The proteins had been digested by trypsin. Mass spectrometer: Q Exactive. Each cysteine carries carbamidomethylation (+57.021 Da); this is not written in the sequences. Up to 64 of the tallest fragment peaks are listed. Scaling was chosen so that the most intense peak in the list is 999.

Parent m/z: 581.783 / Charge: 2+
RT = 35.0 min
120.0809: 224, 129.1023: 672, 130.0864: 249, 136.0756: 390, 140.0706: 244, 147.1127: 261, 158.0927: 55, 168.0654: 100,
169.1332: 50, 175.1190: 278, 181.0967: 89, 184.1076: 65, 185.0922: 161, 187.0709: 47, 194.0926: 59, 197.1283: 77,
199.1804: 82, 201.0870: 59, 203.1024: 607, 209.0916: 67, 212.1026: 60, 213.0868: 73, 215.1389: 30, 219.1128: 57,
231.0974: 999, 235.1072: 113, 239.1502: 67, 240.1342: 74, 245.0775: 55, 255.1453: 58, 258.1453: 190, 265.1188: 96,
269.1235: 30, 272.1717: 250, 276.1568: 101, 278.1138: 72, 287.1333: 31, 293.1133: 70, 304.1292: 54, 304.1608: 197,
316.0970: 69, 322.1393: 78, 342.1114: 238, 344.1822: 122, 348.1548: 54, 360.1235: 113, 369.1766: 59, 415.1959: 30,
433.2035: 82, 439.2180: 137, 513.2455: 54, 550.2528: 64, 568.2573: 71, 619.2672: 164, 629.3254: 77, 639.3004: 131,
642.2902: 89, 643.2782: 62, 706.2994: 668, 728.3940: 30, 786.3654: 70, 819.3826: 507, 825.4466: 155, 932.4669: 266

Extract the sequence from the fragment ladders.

Converting the precursor at m/z 581.783 (2+) to neutral mass gives 1161.551 Da.

y series | from C-terminus | start H2O + H+ (19.018):
y1 175.1190: +156.1012 = R
y2 304.1608: +129.0418 = E
y3 433.2035: +129.0427 = E
y(n) 619.2672: +186.0637 = possibly W, or A + D, or E + G (order not shown)
y(n) 706.2994: +87.0322 = S
y(n) 819.3826: +113.0832 = L/I
y(n) 932.4669: +113.0843 = L/I
Step from the final y ion to the whole peptide (MH+): 230.09 = possibly E + T, or M + V (order not shown)

With a proton (1.007) as the starting point, the b ladder from the N-terminus reads:
b2 231.0974: +230.0901 = possibly E + T, or M + V (order not shown)
b3 344.1822: +113.0848 = L/I

So far the sequence reads [gap 230.0901]LLS[gap 186.0637]EER, with masses in place of the unread parts. L stands for leucine or isoleucine, which have the same mass.

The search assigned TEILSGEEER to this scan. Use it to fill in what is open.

230.0901: TE, 230.090 by calculation
186.0637: GE, 186.064 by calculation
The peptide's calculated mass is 1161.551 Da.

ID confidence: 99%
Peak annotations: 175.1190 y1; 304.1608 y2; 433.2035 y3; 619.2672 y5; 706.2994 y6; 819.3826 y7; 932.4669 y8; 231.0974 b2; 344.1822 b3; 158.0927 y1-NH3; 287.1333 y2-NH3; 415.1959 y3-H2O; 213.0868 b2-H2O; 203.1024 a2; 187.0709 int. GE; 240.1342 int. LSG-H2O; 258.1453 int. LSG